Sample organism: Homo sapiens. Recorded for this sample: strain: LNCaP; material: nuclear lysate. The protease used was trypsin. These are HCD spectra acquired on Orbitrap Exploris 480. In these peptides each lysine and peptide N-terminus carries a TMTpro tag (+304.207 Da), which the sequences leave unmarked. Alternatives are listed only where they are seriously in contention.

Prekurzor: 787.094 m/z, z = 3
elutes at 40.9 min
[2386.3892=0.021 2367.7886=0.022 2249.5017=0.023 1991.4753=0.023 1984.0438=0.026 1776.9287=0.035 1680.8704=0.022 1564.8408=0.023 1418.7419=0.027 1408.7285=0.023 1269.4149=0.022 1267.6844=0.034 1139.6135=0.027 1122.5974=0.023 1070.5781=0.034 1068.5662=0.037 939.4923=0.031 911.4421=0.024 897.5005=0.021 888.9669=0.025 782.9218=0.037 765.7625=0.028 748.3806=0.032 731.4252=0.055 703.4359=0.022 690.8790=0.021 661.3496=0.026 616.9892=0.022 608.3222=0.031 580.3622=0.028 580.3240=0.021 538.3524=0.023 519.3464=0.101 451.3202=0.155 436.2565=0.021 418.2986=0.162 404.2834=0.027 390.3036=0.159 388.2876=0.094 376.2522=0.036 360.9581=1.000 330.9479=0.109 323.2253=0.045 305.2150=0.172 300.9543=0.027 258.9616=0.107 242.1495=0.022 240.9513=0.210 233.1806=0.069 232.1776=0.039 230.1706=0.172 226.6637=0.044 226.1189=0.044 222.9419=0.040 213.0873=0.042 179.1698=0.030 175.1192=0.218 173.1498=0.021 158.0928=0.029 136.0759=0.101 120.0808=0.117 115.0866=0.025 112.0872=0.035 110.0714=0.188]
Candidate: ITPDM[+15.9949]TLQNMKGTER - 0.99
Modifications: oxidation on M5
Intensity explained: 25%
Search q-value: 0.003
Organism: Homo sapiens
Order not shown by the fragments: P3-D4, M5-T6, N9-E14
Marked peaks:
m/z 175.1192: y1
m/z 1139.6135: y7
m/z 1267.6844: y8
m/z 690.8790: y9++
m/z 418.2986: b1
m/z 519.3464: b2
m/z 731.4252: b4
m/z 158.0928: y1-NH3
m/z 1122.5974: y7-NH3
m/z 1564.8408: y11-CH4SO
m/z 1776.9287: y13-CH4SO
m/z 390.3036: a1
m/z 703.4359: a4
m/z 765.7625: precursor-CH4SO+++
m/z 112.0872: imm R-NH3
m/z 305.2150: intact tag